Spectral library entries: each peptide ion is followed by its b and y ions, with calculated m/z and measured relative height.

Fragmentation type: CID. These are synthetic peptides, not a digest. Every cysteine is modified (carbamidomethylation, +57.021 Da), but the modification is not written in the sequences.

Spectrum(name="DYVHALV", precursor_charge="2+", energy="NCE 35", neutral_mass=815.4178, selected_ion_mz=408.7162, masses=[118.086, 231.170, 279.098, 302.207, 350.177, 351.203, 378.166, 439.266, 515.225, 538.335, 586.262, 699.346], heights=[7, 2, 24, 1, 27, 3, 3, 6, 3, 57, 5, 100], annotation=["y1", "y2", "b2", "y3", "b6(2+)", "y6(2+)", "b3", "y4", "b4", "y5", "b5", "b6"])

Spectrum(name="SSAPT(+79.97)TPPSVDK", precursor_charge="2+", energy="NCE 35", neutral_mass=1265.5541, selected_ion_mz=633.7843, masses=[246.108, 262.140, 361.208, 372.200, 448.240, 462.707, 511.234, 524.175, 545.293, 546.752, 590.268, 625.223, 642.346, 722.276, 924.407, 1005.429, 1021.460, 1092.497, 1120.456], heights=[1, 3, 1, 1, 2, 2, 100, 5, 1, 44, 3, 30, 20, 1, 3, 1, 15, 1, 1], annotation=["b3", "y2", "y3", "y7(2+)", "y4", "y8(2+)", "y9(2+)", "b5", "y5", "y10(2+)", "y11(2+)", "b6", "y6", "b7", "y8", "b10", "y9", "y10", "b11"])

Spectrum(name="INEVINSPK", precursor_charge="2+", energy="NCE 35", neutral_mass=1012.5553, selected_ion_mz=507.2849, masses=[147.113, 228.134, 244.166, 329.200, 331.198, 357.177, 393.721, 445.241, 450.743, 456.245, 558.325, 569.329, 657.393, 683.372, 770.404, 786.436, 867.457, 900.479], heights=[1, 42, 15, 3, 15, 42, 4, 39, 14, 36, 100, 9, 58, 4, 4, 97, 8, 24], annotation=["y1", "b2", "y2", "y6(2+)", "y3", "b3", "y7(2+)", "y4", "y8(2+)", "b4", "y5", "b5", "y6", "b6", "b7", "y7", "b8", "y8"])

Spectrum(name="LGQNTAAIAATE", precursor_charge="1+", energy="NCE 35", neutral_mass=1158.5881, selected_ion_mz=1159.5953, masses=[413.214, 514.262, 575.304, 585.299, 646.341, 656.336, 747.388, 769.420, 840.457, 861.431, 911.495, 989.490, 1012.542], heights=[2, 2, 5, 9, 2, 16, 3, 70, 63, 1, 100, 3, 89], annotation=["b4", "b5", "y6", "b6", "y7", "b7", "y8", "b8", "b9", "y9", "b10", "y10", "b11"])

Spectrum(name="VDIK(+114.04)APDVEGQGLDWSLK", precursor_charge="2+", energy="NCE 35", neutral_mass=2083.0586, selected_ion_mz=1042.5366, masses=[347.229, 533.308, 570.325, 641.362, 648.335, 722.359, 738.414, 761.419, 818.441, 853.441, 869.426, 878.947, 912.942, 935.489, 946.499, 952.510, 969.484, 993.002, 1003.521, 1081.552, 1132.563, 1138.574, 1231.632, 1266.632, 1323.654, 1346.659, 1436.738, 1443.711, 1514.749, 1551.765, 1737.844, 1824.876], heights=[2, 9, 13, 30, 5, 2, 2, 2, 9, 5, 2, 17, 1, 31, 1, 9, 1, 2, 18, 8, 13, 1, 11, 5, 1, 4, 3, 100, 47, 7, 3, 1], annotation=["y3", "y4", "b4", "b5", "y5", "y13(2+)", "b6", "y6", "y7", "b7", "b15(2+)", "y15(2+)", "b16(2+)", "y16(2+)", "y8", "b8", "b17(2+)", "y17(2+)", "y9", "b9", "y10", "b10", "y11", "b11", "b12", "y12", "b13", "y13", "y14", "b14", "b15", "b16"])

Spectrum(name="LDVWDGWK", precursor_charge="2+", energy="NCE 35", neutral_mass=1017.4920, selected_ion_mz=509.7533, masses=[229.118, 328.187, 333.192, 390.214, 395.698, 453.211, 505.241, 629.293, 686.314, 691.320, 790.388, 872.394, 905.415], heights=[34, 13, 2, 14, 15, 2, 5, 4, 1, 67, 100, 5, 18], annotation=["b2", "b3", "y2", "y3", "y6(2+)", "y7(2+)", "y4", "b5", "b6", "y5", "y6", "b7", "y7"])

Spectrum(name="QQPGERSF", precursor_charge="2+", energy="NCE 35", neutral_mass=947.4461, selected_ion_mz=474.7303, masses=[166.086, 253.118, 257.124, 346.672, 392.191, 409.219, 410.701, 411.199, 538.262, 595.283, 692.336, 783.374], heights=[5, 3, 14, 100, 16, 15, 6, 3, 2, 2, 49, 2], annotation=["y1", "y2", "b2", "y6(2+)", "b7(2+)", "y3", "y7(2+)", "b4", "y4", "y5", "y6", "b7"])

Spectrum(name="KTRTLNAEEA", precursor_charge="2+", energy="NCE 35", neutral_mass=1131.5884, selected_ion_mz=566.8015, masses=[219.098, 357.716, 457.756, 522.278, 533.220, 600.383, 714.426, 747.352, 785.463, 914.505, 1004.501], heights=[7, 7, 45, 100, 3, 10, 14, 7, 7, 21, 14], annotation=["y2", "b6(2+)", "b8(2+)", "b9(2+)", "y5", "b5", "b6", "y7", "b7", "b8", "y9"])